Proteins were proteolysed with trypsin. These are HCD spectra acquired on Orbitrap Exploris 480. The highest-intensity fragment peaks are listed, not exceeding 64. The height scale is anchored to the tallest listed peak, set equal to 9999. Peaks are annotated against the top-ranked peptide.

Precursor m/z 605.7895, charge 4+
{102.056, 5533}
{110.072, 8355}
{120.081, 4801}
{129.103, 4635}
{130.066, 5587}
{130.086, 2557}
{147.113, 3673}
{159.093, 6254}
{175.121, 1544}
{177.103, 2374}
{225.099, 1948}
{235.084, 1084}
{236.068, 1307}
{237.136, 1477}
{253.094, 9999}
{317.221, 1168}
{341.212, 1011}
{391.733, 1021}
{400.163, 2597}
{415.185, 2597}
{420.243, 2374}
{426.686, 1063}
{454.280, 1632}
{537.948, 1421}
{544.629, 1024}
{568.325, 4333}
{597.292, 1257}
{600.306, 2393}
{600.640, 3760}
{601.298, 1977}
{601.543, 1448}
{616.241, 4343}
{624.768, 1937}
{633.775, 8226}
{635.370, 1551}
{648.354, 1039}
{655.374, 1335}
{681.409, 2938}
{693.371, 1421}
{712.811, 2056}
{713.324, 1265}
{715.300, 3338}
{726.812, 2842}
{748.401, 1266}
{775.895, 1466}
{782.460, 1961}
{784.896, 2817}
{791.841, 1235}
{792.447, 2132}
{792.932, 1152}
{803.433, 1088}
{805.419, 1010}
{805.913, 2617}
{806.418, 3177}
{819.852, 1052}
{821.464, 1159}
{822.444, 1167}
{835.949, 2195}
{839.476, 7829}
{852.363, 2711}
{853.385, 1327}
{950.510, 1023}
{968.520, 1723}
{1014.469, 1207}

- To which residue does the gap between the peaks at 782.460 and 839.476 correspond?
  The peaks are 57.016 apart, matching glycine (G) with residue mass 57.021.

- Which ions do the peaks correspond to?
  y1 +K (147.113); y3 +AV (317.221); y4 +H (454.280); y5 +N (568.325); y6 +I (681.409); y6++ (341.212); y7 +T (782.460); y7++ (391.733); y8 +G (839.476); y8++ (420.243); y9 +E (968.520); y14++ (784.896); b2 +DH (253.094); b3 +F (400.163); b5 +TD (616.241); b6 +V (715.300); b7 +H (852.363); b7++ (426.686); b11++ (633.775); b12++ +W (726.812); b14++ +EG (819.852); y1-H2O (129.103); y1-NH3 (130.086); y8-H2O (821.464); y8-NH3 (822.444); y9-H2O (950.510); y14-H2O++ (775.895); b2-H2O (235.084); b11-H2O++ (624.768); a2 (225.099); parent-H2O++++ (601.298); parent-NH3++++ (601.543); VH internal (237.136); PTTD internal (415.185); imm. E (102.056); imm. H (110.072); imm. F (120.081); imm. W (159.093)

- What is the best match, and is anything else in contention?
  DHFTDVHPTTDWEGTINHAVK (almost certain, 99%)

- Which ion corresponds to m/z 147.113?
  For m/z 147.113, the assignment is y1: the last residue (K), charge 1+.

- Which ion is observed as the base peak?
  m/z: 253.094 | Ion: b2 | Description: the first 2 residues (DH), charge 1+

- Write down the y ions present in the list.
  y1, y3, y4, y5, y6, y7, y8, y9 and y14.

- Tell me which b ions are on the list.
  b2, b3, b5, b6, b7, b11, b12 and b14.